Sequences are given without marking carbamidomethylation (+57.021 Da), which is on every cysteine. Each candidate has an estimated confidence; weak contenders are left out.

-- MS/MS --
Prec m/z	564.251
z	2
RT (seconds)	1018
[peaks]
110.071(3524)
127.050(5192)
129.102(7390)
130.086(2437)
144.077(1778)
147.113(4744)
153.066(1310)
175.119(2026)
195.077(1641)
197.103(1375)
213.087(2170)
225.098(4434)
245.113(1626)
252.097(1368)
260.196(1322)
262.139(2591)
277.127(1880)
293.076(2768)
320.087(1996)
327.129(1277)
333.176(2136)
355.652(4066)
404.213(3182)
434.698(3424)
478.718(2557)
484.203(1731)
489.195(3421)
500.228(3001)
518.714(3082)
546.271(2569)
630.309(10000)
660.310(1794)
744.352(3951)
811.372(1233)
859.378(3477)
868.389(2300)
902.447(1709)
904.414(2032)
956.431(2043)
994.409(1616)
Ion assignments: none
Interpretation: none found
Neutral mass: 1126.487 Da

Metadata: The sample was prepared from Bos taurus. Recorded for this sample: material: rod outer segment membranes. Proteins were digested with trypsin. Run on Orbitrap Exploris 480, fragmented with HCD.